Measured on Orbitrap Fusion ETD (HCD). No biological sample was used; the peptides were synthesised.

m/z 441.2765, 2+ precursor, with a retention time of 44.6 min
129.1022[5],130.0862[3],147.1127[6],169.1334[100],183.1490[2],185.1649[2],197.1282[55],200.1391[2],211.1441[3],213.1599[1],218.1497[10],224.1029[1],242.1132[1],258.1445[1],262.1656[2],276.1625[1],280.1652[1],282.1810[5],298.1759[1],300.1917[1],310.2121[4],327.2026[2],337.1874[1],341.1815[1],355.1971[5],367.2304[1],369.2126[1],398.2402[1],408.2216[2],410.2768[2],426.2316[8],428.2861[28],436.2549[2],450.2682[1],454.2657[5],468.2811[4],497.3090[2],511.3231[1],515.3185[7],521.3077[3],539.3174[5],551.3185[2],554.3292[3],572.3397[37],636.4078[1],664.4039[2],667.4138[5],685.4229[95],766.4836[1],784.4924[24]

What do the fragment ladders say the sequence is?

The precursor at m/z 441.2765, charge 2+, has a neutral mass of 880.538 Da.

From a start of water plus a proton (19.018), the y ions read from the C-terminal end:
y1 147.1127: +128.0949 = K
y2 218.1497: +71.0370 = A
y4 428.2861: +210.1364 = a gap (could be L/I + P, in either order)
y5 515.3185: +87.0324 = S
y6 572.3397: +57.0212 = G
y7 685.4229: +113.0832 = L/I
y8 784.4924: +99.0695 = V
Whole peptide (MH+) minus the last y ion: 97.05 = P

The b ladder begins at 1.007 (a proton) and is read from the N-terminus:
b2 197.1282: +196.1209 = a gap (could be P + V, in either order)
b3 310.2121: +113.0839 = L/I
b4 367.2304: +57.0183 = G
b5 454.2657: +87.0353 = S
b6 551.3185: +97.0528 = P
b7 664.4039: +113.0854 = L/I
From the final b ion to the whole peptide (MH+ minus water): 199.13 = a gap (could be A + K, in either order)

For the matched peptide, PVIGSPLAK, the calculated mass is 880.538 Da. The ladders do not distinguish L from I.

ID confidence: 0.99
Peaks accounted for:
| m/z | ion |
|---|---|
| 147.11 | y1+ |
| 218.15 | y2+ |
| 428.29 | y4+ |
| 515.32 | y5+ |
| 572.34 | y6+ |
| 685.42 | y7+ |
| 784.49 | y8+ |
| 197.13 | b2+ |
| 310.21 | b3+ |
| 367.23 | b4+ |
| 454.27 | b5+ |
| 551.32 | b6+ |
| 664.40 | b7+ |
| 129.10 | y1-H2O+ |
| 130.09 | y1-NH3+ |
| 200.14 | y2-H2O+ |
| 410.28 | y4-H2O+ |
| 497.31 | y5-H2O+ |
| 554.33 | y6-H2O+ |
| 667.41 | y7-H2O+ |
| 766.48 | y8-H2O+ |
| 436.25 | b5-H2O+ |
| 169.13 | a2+ |
| 636.41 | a7+ |
| 183.15 | internal PL-CO |
| 185.16 | internal VI-CO |
| 211.14 | internal PL |
| 213.16 | internal VI |
| 224.10 | internal GSP-H2O |
| 242.11 | internal GSP |
| 258.14 | internal IGS |
| 280.17 | internal SPL-H2O |
| 282.18 | internal PLA |
| 298.18 | internal SPL |
| 355.20 | internal IGSP |
| 369.21 | internal SPLA |